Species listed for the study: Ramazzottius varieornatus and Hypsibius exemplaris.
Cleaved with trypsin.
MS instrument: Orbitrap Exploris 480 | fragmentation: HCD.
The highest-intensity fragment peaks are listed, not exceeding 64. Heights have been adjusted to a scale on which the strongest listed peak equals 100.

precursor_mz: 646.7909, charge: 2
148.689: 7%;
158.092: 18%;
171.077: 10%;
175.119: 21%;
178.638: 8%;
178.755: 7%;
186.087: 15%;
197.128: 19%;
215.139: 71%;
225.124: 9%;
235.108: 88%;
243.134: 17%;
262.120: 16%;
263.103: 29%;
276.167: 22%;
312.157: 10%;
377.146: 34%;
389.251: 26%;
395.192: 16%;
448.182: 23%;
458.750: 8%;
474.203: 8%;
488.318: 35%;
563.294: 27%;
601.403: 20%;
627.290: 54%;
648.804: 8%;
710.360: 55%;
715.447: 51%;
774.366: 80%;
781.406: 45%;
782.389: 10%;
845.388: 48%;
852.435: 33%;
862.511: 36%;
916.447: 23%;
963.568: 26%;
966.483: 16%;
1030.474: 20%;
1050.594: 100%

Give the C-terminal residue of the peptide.
Arginine (R)

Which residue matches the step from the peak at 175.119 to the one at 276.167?
The step is 101.048; threonine (T) has residue mass 101.048 and matches it.

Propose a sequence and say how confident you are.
{"DFNAAFGFM(ox)TR": "99%"}

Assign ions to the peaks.
158.092 = y1-NH3, 175.119 = y1, 235.108 = a2, 263.103 = b2, 276.167 = y2, 377.146 = b3, 448.182 = b4, 563.294 = y5-CH4SO, 627.290 = y5, 710.360 = y6-CH4SO, 774.366 = y6, 845.388 = y7, 852.435 = y8-CH4SO, 916.447 = y8, 966.483 = y9-CH4SO, 1030.474 = y9

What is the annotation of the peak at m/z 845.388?
m/z 845.388 is y7: the last 7 residues (AFGFMTR), charge 1+.

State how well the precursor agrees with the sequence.
That is an error of +1.3 ppm, since the calculated m/z is 646.7901.